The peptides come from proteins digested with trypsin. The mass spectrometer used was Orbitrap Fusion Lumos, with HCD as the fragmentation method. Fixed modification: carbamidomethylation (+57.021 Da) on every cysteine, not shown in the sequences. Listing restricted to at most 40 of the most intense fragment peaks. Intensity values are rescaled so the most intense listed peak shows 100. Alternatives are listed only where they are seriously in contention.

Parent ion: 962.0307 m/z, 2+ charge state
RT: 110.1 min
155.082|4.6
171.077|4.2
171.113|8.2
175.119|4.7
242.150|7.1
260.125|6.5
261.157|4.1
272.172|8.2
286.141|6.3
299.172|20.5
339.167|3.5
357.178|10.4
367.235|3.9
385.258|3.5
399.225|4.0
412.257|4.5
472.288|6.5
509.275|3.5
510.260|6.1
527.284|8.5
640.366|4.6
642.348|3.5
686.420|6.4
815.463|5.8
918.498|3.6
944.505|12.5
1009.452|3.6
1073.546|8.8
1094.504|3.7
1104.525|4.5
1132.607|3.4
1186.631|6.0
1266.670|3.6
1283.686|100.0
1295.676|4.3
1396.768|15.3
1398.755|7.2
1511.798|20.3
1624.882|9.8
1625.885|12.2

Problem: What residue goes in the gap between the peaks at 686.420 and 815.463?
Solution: Subtraction gives 129.043, which matches the residue mass of glutamate (E) (129.043).

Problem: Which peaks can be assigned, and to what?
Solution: 175.119 y1 +R | 272.172 y2 +P | 385.258 y3 +L | 472.288 y4 +S | 686.420 y6 +TL | 815.463 y7 +E | 944.505 y8 +E | 1073.546 y9 +E | 1186.631 y10 +L | 1283.686 y11 +P | 642.348 y11++ | 1396.768 y12 +L | 1511.798 y13 +D | 1624.882 y14 +L | 171.113 b2 +GL | 299.172 b3 +Q | 412.257 b4 +L | 527.284 b5 +D | 640.366 b6 +L | 1266.670 y11-NH3 | 509.275 b5-H2O | 510.260 b5-NH3 | 242.150 int LQ | 357.178 int QLD | 1625.885 y14 isotope

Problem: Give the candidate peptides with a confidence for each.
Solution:
#1 GLQLDLPLEEETLSLPR - near certain, 99%

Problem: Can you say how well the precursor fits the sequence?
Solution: Theoretical m/z 962.0253; mass error +5.6 ppm.

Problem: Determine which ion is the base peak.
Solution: Ion y11 is the peak at m/z 1283.686: the last 11 residues (PLEEETLSLPR), charge 1+.

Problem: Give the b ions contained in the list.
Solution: b2, b3, b4, b5 and b6.